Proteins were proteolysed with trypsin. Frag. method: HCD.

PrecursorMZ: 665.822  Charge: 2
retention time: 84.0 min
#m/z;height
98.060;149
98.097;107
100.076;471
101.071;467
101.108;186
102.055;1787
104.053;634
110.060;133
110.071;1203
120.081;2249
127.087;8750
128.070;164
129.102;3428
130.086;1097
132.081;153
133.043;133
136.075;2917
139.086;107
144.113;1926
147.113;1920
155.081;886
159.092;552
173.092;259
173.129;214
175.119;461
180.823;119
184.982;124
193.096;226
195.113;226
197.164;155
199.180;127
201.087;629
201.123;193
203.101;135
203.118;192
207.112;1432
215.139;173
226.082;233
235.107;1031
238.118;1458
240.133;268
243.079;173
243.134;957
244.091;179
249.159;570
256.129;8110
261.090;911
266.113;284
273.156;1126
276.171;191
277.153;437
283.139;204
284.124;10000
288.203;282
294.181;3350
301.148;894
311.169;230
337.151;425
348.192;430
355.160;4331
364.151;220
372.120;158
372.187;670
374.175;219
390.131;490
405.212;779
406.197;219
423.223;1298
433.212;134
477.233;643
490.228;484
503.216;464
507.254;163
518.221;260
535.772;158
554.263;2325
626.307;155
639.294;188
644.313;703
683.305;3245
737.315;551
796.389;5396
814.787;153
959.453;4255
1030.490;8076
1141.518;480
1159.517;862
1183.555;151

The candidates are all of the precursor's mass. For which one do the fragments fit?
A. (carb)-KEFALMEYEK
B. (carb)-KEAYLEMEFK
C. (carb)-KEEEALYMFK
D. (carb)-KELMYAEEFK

Best fit: B
Ion types: b and y; matched: 4 for A, 10 for B, 6 for C and 6 for D.

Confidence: very high
Explained peaks: 147.113 is y1, 294.181 is y2, 423.223 is y3, 554.263 is y4, 683.305 is y5, 796.389 is y6, 959.453 is y7, 1030.490 is y8, 301.148 is b2, 372.187 is b3, 129.102 is y1-H2O, 130.086 is y1-NH3, 276.171 is y2-H2O, 277.153 is y2-NH3, 405.212 is y3-H2O, 406.197 is y3-NH3, 1141.518 is y9-H2O, 283.139 is b2-H2O, 284.124 is b2-NH3, 355.160 is b3-NH3, 518.221 is b4-NH3, 144.113 is a1, 273.156 is a2, 173.092 is internal EA-CO, 201.087 is internal EA, 207.112 is internal AY-CO, 215.139 is internal LE-CO, 235.107 is internal AY, 243.079 is internal EM-H2O, 243.134 is internal LE, 261.090 is internal EM, 348.192 is internal AYL, 364.151 is internal EAY, 372.120 is internal EME-H2O, 374.175 is internal LEM, 390.131 is internal EME, 477.233 is internal EAYL, 503.216 is internal LEME, 101.108 is imm(K), 102.055 is imm(E), 104.053 is imm(M), 120.081 is imm(F), 136.075 is imm(Y)